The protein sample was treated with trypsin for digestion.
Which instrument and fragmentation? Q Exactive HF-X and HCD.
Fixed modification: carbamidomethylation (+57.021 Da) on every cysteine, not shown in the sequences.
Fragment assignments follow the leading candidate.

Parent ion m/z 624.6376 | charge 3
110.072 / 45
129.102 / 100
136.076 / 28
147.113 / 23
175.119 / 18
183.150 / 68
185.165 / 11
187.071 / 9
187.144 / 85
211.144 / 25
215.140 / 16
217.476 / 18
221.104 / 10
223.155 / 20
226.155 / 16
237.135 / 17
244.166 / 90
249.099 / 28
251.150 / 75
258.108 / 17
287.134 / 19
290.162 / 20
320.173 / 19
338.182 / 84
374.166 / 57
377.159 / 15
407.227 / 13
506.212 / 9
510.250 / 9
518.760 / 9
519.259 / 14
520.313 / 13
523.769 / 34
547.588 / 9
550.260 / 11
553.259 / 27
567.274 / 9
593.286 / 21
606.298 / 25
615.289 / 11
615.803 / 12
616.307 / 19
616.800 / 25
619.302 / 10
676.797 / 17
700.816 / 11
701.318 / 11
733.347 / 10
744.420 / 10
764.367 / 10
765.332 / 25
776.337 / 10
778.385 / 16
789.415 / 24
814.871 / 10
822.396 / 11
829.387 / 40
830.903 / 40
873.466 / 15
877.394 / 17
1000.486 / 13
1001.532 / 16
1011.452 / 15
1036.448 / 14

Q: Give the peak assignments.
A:
- y(1), 147.113
- y(2), 244.166
- y(3), 407.227
- y(4), 520.313
- y(7), 789.415
- y(12)(2+), 700.816
- y(13)(2+), 765.332
- y(14)(2+), 829.387
- y(14)(3+), 553.259
- b(2), 215.140
- b(12)(2+), 676.797
- b(13)(2+), 733.347
- b(14)(2+), 814.871
- y(1)-18, 129.102
- y(2)-18, 226.155
- y(9)-18(2+), 518.760
- y(9)-17(2+), 519.259
- a(2), 187.144
- immonium H, 110.072
- immonium Y, 136.076
- y(12)(2+)+i, 701.318

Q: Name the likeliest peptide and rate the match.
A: TLKEACDQHGPDIYPK - 0.99